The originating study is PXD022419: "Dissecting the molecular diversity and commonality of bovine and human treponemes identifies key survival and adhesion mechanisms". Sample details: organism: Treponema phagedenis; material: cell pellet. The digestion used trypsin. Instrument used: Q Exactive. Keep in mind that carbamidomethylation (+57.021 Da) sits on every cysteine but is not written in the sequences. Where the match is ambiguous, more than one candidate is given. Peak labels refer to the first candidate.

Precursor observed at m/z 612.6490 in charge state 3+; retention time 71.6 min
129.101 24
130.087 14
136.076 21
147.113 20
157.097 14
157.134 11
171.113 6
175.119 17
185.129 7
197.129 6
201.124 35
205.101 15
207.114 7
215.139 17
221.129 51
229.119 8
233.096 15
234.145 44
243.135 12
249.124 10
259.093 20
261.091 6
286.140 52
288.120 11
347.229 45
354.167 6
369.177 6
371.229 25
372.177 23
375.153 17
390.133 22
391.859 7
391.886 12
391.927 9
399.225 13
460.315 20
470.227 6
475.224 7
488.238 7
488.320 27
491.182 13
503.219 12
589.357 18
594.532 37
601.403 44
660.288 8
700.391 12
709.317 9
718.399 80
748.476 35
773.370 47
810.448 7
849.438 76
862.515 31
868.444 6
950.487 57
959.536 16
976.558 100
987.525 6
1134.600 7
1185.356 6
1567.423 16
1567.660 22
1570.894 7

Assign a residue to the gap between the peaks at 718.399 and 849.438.
The match is methionine (M): gap 131.039, residue mass 131.040.

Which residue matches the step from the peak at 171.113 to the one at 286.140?
The gap is 115.027, which matches aspartate (D), residue mass 115.027.

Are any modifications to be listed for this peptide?
Negative.

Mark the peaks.
* 147.113 = y1 +K
* 234.145 = y2 +S
* 347.229 = y3 +L
* 460.315 = y4 +I
* 589.357 = y5 +E
* 718.399 = y6 +E
* 849.438 = y7 +M
* 950.487 = y8 +T
* 171.113 = b2 +IG
* 286.140 = b3 +D
* 399.225 = b4 +I
* 773.370 = b8
* 129.101 = y1-H2O
* 130.087 = y1-NH3
* 700.391 = y6-H2O
* 868.444 = b9-H2O
* 371.229 = a4
* 288.120 = internal TAD
* 354.167 = internal EEI-H2O
* 372.177 = internal EEI
* 375.153 = internal STAD
* 390.133 = internal MEE
* 475.224 = internal ITME
* 491.182 = internal TMEE
* 503.219 = internal MEEI

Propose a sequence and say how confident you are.
IGDISTADITMEEILSK
Probability: 99%
Looks chimeric with: TFNNFLSLLR [z=2] - y1 175.119, b2 249.124, y4 488.320, y5 601.403, y6 748.476, y7 862.515, y8 976.558